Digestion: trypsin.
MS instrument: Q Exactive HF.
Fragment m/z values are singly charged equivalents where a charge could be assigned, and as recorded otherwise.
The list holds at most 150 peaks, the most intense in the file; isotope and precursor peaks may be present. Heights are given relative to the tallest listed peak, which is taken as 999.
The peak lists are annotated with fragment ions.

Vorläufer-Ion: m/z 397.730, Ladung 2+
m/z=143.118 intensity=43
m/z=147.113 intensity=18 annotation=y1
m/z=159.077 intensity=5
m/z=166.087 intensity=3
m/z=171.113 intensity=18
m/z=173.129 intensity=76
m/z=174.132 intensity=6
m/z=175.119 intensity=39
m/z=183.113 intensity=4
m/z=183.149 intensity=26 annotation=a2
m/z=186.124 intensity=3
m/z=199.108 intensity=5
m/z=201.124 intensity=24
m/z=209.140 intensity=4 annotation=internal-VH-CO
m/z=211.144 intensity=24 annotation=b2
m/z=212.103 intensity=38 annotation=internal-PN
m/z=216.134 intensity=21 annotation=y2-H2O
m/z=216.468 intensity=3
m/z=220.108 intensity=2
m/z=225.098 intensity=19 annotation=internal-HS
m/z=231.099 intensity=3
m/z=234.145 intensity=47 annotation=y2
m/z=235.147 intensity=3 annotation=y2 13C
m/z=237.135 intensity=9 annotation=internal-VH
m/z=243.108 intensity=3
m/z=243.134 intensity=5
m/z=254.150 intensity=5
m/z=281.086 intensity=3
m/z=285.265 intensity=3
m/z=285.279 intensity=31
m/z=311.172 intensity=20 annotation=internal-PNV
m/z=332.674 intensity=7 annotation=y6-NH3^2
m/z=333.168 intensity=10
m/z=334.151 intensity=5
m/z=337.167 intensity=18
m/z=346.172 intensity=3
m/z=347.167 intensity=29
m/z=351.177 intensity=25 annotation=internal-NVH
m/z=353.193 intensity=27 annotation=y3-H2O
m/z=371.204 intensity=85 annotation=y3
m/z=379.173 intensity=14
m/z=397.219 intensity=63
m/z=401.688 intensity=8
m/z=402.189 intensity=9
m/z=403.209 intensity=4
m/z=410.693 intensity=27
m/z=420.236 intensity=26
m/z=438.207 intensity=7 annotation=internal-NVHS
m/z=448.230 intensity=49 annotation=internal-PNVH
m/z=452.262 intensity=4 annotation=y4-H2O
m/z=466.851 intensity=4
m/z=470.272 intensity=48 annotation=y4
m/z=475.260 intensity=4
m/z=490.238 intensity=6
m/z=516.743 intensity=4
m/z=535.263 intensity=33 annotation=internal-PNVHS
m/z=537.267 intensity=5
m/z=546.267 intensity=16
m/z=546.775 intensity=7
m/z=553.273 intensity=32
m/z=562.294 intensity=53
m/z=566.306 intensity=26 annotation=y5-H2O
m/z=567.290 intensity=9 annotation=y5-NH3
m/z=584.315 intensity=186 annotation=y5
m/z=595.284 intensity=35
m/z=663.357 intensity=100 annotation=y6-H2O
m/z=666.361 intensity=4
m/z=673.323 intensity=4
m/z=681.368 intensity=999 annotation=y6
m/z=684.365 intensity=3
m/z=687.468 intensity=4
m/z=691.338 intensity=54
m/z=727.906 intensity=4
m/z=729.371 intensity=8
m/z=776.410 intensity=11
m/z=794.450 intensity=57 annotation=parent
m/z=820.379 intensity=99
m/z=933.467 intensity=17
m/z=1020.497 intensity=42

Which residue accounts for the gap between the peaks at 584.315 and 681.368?
A residue mass of 97.053, that of proline (P), matches the observed gap of 97.053.

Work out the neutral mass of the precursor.
The m/z less the proton mass (1.00728), all multiplied by 2, is 793.445 Da.

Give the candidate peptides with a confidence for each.
LPNVHSK
ID confidence: 99%

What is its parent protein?
Aminoacyl tRNA synthase complex-interacting multifunctional protein 2 (Aimp2, Q8R010), residues 27 to 33.